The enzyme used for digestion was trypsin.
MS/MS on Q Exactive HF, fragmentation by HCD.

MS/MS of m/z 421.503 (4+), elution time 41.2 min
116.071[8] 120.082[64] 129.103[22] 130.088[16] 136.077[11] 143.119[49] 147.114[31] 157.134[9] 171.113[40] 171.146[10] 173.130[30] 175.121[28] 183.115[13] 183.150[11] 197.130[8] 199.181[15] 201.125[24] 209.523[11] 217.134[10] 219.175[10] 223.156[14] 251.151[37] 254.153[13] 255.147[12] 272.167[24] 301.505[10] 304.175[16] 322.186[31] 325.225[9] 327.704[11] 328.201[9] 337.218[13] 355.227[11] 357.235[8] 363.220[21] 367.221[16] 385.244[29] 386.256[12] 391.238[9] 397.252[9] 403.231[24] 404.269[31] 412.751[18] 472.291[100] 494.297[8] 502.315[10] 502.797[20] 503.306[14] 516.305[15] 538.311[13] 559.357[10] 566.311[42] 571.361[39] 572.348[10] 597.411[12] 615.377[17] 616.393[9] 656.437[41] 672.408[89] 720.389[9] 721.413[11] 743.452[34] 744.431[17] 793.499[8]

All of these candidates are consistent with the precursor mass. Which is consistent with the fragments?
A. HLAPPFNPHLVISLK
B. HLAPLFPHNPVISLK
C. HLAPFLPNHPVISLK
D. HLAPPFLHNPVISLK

It is C, HLAPFLPNHPVISLK.

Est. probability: 99%
Peaks accounted for:
ion	m/z
F immonium	120.082
y(1)-H2O+	129.103
y(1)-NH3+	130.088
y(1)+	147.114
a(2)+	223.156
b(2)+	251.151
b(3)-H2O+	304.175
b(3)+	322.186
y(7)++	397.252
y(9)++	502.797
b(5)+	566.311
y(6)+	656.437
y(7)+	793.499